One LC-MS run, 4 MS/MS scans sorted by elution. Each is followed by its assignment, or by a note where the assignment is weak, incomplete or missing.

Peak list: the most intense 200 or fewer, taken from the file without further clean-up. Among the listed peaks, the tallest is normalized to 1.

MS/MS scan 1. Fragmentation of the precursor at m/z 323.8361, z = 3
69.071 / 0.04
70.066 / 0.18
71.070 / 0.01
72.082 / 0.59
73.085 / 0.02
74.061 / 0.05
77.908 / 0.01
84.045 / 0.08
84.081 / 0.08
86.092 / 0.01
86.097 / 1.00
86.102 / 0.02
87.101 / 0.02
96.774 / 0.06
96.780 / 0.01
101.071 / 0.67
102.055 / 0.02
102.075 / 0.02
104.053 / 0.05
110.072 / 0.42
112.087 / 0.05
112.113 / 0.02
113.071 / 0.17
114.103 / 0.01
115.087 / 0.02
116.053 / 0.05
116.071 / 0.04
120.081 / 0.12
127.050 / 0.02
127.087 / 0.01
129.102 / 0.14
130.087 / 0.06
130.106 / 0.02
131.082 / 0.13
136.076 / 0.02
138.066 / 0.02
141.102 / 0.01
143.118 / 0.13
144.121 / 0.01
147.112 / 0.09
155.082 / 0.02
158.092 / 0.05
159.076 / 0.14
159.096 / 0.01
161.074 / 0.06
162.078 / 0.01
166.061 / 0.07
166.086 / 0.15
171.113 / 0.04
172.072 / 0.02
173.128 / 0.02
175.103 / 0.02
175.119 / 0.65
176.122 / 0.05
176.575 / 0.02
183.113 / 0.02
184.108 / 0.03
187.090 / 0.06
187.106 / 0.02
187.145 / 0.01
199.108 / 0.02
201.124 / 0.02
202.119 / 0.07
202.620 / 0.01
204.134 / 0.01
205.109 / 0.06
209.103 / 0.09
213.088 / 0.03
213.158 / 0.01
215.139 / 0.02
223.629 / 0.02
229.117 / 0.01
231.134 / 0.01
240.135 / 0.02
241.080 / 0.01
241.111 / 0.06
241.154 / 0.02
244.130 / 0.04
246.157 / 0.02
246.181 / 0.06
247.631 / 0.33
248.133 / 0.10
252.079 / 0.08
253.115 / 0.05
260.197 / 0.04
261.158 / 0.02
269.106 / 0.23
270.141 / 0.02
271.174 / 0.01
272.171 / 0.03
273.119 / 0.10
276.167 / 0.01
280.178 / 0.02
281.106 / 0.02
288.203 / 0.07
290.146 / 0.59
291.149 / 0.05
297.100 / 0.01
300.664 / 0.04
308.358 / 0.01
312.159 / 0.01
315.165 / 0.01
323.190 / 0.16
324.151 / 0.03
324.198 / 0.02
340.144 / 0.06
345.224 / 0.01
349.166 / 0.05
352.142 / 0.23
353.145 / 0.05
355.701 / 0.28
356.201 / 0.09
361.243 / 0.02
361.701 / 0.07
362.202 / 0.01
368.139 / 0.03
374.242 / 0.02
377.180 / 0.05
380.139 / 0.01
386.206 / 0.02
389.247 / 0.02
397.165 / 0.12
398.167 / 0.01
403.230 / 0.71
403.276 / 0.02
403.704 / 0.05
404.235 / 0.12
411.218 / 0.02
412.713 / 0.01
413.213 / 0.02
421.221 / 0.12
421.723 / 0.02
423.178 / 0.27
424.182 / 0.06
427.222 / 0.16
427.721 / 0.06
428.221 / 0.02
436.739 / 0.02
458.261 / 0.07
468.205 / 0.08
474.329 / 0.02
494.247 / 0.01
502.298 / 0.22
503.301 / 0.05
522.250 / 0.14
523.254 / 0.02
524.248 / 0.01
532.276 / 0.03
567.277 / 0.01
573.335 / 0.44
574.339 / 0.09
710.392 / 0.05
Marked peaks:
* 175.119 = y(1)
* 290.146 = y(2)
* 403.230 = y(3)
* 202.119 = y(3)++
* 502.298 = y(4)
* 573.335 = y(5)
* 710.392 = y(6)
* 355.701 = y(6)++
* 421.221 = y(7)++
* 397.165 = b(3)
* 468.205 = b(4)
* 158.092 = y(1)-NH3
* 273.119 = y(2)-NH3
* 386.206 = y(3)-NH3
* 101.071 = a(1)
* 143.118 = internal-AV-CO
* 171.113 = internal-AV
* 201.124 = internal-ID-CO
* 209.103 = internal-HA
* 213.158 = internal-VI
* 229.117 = internal-ID
* 241.111 = internal-MH-CO
* 269.106 = internal-MH
* 340.144 = internal-MHA
* 72.082 = imm. V
* 86.097 = imm. L/I
* 104.053 = imm. M
* 110.072 = imm. H
* 112.087 = imm. R-NH3
* 73.085 = imm. V M+1
* 87.101 = imm. L/I M+1
* 102.075 = a(1) M+1
* 144.121 = internal-AV-CO M+1
* 159.096 = y(1)-NH3 M+1
* 176.122 = y(1) M+1
* 202.620 = y(3)++ M+1
* 291.149 = y(2) M+1
* 356.201 = y(6)++ M+1
* 398.167 = b(3) M+1
* 404.235 = y(3) M+1
* 421.723 = y(7)++ M+1
* 503.301 = y(4) M+1
* 574.339 = y(5) M+1
Candidate peptides: {"[+57.0215]-AMHAVIDR": "85%"}
Modifications: carbamidomethylation on the N-terminus | Bonds covered: 7 of 7 | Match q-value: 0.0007 | Observed mass: 968.486 Da | Residues the ladder does not order: none

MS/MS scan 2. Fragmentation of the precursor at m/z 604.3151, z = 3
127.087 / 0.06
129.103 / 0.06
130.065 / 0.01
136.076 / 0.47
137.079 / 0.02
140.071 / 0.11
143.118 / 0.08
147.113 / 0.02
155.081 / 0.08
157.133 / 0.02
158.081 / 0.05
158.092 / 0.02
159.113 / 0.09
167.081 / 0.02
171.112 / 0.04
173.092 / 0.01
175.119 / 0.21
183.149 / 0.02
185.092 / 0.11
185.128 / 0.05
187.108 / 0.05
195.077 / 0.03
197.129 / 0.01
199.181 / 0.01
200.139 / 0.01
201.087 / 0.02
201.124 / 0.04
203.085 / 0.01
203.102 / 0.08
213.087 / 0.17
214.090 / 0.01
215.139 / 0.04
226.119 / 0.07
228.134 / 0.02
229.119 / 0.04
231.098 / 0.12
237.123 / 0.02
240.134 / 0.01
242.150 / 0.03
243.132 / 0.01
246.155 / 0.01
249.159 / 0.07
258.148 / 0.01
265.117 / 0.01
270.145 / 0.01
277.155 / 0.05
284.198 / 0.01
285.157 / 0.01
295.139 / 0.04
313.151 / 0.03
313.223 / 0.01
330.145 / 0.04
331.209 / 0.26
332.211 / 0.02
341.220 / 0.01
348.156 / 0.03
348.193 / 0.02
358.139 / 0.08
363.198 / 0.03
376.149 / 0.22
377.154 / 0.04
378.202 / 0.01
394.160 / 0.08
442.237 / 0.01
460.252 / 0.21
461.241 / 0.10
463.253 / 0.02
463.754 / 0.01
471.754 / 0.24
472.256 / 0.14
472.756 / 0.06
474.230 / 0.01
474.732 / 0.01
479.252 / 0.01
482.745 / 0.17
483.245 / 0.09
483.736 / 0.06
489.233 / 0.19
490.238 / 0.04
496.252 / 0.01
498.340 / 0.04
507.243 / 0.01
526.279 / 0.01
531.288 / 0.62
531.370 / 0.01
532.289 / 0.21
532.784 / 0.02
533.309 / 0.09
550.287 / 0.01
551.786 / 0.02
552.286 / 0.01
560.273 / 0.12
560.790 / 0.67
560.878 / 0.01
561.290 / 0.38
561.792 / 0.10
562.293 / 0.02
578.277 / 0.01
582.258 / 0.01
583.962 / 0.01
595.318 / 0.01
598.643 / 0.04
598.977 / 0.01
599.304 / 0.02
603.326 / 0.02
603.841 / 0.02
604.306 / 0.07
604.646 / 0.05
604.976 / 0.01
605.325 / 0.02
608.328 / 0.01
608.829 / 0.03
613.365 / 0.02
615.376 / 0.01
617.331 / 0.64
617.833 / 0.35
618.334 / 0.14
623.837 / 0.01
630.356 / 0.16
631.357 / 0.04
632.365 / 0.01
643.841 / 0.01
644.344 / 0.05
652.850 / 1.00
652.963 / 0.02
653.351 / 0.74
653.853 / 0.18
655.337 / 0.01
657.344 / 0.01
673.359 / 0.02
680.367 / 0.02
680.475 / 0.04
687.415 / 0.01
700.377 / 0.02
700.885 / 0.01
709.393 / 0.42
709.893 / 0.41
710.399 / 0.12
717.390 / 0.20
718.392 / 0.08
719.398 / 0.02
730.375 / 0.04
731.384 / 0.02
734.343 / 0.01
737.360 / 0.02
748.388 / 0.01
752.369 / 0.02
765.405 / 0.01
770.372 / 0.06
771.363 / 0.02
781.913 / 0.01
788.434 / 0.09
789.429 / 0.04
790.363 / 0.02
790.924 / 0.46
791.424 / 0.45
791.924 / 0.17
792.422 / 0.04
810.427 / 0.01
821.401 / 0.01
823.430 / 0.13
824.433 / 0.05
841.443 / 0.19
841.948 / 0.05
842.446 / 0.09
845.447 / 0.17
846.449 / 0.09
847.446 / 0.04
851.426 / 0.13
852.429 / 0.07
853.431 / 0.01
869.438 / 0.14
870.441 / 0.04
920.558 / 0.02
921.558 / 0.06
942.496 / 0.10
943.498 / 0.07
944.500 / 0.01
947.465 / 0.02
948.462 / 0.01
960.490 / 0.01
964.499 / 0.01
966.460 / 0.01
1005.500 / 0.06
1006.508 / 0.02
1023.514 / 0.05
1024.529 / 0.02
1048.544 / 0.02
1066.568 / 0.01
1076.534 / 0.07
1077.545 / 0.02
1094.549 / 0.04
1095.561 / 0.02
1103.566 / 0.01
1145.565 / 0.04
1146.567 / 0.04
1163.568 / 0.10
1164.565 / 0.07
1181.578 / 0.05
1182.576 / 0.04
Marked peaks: nothing assigned
Candidate peptides: no reliable match
Observed mass: 1809.923 Da

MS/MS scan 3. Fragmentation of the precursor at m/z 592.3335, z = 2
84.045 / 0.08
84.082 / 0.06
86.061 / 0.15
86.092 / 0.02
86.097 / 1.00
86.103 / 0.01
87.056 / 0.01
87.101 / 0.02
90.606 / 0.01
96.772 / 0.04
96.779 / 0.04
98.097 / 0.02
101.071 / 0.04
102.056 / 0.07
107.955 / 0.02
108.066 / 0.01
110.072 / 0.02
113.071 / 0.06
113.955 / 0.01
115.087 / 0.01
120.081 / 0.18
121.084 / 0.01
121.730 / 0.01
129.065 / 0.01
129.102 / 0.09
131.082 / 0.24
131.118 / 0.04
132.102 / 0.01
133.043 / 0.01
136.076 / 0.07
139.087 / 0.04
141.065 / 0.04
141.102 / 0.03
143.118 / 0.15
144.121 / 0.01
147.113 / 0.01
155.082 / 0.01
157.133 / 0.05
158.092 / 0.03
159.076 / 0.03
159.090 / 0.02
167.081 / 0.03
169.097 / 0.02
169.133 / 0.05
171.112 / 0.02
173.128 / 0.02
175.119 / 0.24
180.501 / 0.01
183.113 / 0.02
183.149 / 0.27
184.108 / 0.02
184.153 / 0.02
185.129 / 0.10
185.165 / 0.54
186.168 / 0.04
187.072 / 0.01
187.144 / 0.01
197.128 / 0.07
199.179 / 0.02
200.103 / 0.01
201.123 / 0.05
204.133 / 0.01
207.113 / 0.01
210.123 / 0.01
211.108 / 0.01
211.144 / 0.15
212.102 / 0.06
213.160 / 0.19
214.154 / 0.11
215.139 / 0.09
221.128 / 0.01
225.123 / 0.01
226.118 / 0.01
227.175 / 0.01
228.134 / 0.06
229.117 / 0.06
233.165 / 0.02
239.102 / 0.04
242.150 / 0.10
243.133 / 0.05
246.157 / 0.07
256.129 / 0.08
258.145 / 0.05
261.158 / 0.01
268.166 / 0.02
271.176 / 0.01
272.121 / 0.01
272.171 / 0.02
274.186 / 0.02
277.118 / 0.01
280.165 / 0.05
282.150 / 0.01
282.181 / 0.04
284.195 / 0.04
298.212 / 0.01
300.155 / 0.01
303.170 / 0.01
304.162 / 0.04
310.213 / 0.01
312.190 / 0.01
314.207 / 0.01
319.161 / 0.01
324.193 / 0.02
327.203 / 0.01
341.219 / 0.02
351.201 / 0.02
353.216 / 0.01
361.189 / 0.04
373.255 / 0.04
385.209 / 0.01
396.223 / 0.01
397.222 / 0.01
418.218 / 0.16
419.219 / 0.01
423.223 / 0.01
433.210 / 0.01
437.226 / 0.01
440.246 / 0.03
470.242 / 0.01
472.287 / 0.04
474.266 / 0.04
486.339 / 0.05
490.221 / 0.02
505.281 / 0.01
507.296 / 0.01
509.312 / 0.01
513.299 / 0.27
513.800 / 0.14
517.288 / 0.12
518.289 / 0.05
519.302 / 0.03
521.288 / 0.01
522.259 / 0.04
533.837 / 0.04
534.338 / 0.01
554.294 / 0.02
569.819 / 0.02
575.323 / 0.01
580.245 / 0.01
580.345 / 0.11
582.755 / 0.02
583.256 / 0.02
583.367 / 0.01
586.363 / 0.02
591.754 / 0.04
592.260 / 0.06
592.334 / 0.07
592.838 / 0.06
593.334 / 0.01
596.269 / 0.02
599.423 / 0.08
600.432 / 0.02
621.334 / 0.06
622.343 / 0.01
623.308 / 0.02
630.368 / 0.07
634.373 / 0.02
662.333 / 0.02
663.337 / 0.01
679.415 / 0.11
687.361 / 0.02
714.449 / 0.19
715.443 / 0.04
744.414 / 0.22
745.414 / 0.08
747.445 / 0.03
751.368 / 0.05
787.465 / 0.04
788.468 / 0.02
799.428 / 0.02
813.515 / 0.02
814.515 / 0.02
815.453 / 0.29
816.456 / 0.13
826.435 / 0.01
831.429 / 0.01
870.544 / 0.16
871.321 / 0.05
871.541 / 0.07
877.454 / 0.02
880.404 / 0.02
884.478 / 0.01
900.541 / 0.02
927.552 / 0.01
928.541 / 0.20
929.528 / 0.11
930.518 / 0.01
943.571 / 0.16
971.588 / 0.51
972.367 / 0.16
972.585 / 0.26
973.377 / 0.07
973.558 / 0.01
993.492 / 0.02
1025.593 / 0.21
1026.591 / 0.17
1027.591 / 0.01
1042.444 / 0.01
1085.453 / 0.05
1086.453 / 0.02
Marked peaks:
* 175.119 = y(1)
* 418.218 = y(3)
* 517.288 = y(4)
* 630.368 = y(5)
* 744.414 = y(6)
* 815.453 = y(7)
* 928.541 = y(8)
* 1025.593 = y(9)
* 513.299 = y(9)++
* 159.076 = b(1)
* 256.129 = b(2)
* 440.246 = b(4)
* 554.294 = b(5)
* 158.092 = y(1)-NH3
* 351.201 = b(3)-H2O
* 131.082 = a(1)
* 228.134 = a(2)
* 341.219 = a(3)
* 592.334 = precursor++
* 282.181 = internal-PLA
* 327.203 = internal-NLV
* 396.223 = internal-PLAN
* 86.097 = imm. L/I
* 87.056 = imm. N
* 159.090 = imm. W
* 87.101 = imm. L/I M+1
* 419.219 = y(3) M+1
* 513.800 = y(9)++ M+1
* 518.289 = y(4) M+1
* 592.838 = precursor++ M+1
* 593.334 = precursor++ M+2
* 745.414 = y(6) M+1
* 816.456 = y(7) M+1
* 1026.591 = y(9) M+1
* 1027.591 = y(9) M+2
Candidate peptides: {"[+57.0215]-TPLANLVGWR": "85%"}
Modifications: carbamidomethylation on the N-terminus | Bonds covered: 8 of 9 | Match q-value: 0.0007 | Observed mass: 1182.652 Da | Residues the ladder does not order: G8-W9

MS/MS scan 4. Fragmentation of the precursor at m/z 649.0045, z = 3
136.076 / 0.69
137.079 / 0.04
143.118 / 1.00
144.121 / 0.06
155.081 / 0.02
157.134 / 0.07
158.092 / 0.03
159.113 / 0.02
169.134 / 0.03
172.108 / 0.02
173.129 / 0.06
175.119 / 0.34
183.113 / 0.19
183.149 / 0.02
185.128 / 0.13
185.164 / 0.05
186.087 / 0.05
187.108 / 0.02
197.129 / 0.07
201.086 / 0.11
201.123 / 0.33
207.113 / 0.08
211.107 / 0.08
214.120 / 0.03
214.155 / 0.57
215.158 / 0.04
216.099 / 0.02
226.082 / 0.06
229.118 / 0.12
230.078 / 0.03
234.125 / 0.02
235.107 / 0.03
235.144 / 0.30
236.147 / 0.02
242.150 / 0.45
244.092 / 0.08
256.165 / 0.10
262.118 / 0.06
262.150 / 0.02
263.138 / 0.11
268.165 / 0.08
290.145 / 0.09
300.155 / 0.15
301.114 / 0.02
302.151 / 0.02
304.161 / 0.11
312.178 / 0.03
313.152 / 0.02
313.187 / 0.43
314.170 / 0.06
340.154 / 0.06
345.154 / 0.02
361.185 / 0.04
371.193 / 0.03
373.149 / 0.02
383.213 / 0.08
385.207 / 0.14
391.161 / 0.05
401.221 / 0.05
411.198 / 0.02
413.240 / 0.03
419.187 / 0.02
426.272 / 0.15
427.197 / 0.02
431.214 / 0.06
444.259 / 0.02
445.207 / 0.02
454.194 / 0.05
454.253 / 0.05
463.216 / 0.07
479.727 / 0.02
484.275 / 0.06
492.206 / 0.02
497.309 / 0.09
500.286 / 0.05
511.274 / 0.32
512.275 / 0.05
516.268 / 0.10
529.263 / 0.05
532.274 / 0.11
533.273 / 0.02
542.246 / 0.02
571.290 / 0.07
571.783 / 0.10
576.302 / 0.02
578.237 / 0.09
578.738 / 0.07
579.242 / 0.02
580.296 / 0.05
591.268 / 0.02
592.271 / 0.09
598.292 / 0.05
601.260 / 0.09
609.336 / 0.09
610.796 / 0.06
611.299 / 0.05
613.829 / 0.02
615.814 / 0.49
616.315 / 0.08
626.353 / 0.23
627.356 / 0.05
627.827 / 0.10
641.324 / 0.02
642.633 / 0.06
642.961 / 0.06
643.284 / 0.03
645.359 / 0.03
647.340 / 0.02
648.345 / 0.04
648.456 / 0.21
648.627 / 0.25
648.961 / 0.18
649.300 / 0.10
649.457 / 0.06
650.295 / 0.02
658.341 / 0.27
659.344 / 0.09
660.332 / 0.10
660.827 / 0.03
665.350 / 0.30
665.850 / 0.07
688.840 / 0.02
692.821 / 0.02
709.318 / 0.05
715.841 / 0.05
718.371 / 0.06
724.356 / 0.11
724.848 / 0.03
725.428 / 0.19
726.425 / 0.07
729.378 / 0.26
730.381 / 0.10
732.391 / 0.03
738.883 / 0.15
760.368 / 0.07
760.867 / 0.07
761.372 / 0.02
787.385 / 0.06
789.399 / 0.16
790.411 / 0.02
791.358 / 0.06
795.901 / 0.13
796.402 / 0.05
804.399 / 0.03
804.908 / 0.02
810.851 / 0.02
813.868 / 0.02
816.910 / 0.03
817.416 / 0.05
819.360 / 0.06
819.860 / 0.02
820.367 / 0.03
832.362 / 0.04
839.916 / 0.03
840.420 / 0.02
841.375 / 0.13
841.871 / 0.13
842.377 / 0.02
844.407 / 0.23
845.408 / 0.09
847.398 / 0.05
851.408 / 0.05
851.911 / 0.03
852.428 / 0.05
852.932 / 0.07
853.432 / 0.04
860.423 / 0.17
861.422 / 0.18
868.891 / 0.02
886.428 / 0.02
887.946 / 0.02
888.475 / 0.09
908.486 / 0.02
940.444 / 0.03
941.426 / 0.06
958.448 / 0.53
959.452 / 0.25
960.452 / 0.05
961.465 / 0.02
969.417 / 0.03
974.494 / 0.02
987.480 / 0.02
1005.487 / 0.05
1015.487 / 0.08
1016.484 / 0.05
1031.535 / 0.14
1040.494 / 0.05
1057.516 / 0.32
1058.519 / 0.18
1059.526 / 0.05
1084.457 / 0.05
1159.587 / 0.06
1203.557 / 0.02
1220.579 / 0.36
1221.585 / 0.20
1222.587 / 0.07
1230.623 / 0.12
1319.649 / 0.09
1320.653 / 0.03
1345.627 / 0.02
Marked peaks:
* 175.119 = y(1)
* 312.178 = y(2)
* 383.213 = y(3)
* 454.253 = y(4)
* 511.274 = y(5)
* 658.341 = y(6)
* 729.378 = y(7)
* 844.407 = y(8)
* 958.448 = y(9)
* 479.727 = y(9)++
* 1057.516 = y(10)
* 529.263 = y(10)++
* 1220.579 = y(11)
* 610.796 = y(11)++
* 1319.649 = y(12)
* 660.332 = y(12)++
* 724.848 = y(13)++
* 760.368 = y(14)++
* 816.910 = y(15)++
* 852.428 = y(16)++
* 887.946 = y(17)++
* 242.150 = b(2)
* 313.187 = b(3)
* 426.272 = b(4)
* 497.309 = b(5)
* 626.353 = b(6)
* 888.475 = b(8)
* 158.092 = y(1)-NH3
* 940.444 = y(9)-H2O
* 941.426 = y(9)-NH3
* 1040.494 = y(10)-NH3
* 1203.557 = y(11)-NH3
* 715.841 = y(13)-H2O++
* 143.118 = a(1)
* 214.155 = a(2)
* 157.134 = internal-AL-CO
* 185.128 = internal-AL
* 201.086 = internal-AE
* 201.123 = internal-EV-CO
* 211.107 = internal-EV-H2O
* 214.120 = internal-VN
* 229.118 = internal-EV
* 230.078 = internal-ND
* 235.144 = internal-VY-CO
* 256.165 = internal-AAL
* 263.138 = internal-VY
* 300.155 = internal-AEV
* 301.114 = internal-NDA
* 314.170 = internal-LAE
* 385.207 = internal-ALAE
* 391.161 = internal-DAFG
* 413.240 = internal-LAEV
* 463.216 = internal-AEVY
* 492.206 = internal-YVND
* 136.076 = imm. Y
* 137.079 = imm. Y M+1
* 144.121 = a(1) M+1
* 215.158 = a(2) M+1
* 236.147 = internal-VY-CO M+1
* 512.275 = y(5) M+1
* 611.299 = y(11)++ M+1
* 627.356 = b(6) M+1
* 659.344 = y(6) M+1
* 660.827 = y(12)++ M+1
* 730.381 = y(7) M+1
* 760.867 = y(14)++ M+1
* 761.372 = y(14)++ M+2
* 817.416 = y(15)++ M+1
* 845.408 = y(8) M+1
* 852.932 = y(16)++ M+1
* 853.432 = y(16)++ M+2
* 959.452 = y(9) M+1
* 960.452 = y(9) M+2
* 1058.519 = y(10) M+1
* 1059.526 = y(10) M+2
* 1221.585 = y(11) M+1
* 1222.587 = y(11) M+2
* 1320.653 = y(12) M+1
Candidate peptides: {"[+57.0215]-LAALAEVYVNDAFGAAHR": "70%"}
Observed mass: 1943.992 Da

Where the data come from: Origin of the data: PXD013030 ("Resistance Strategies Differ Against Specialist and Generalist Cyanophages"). Sample details: organism: Synechococcus; treatment: cyanophage infection. Digest: trypsin. Which instrument and fragmentation? Q Exactive and HCD.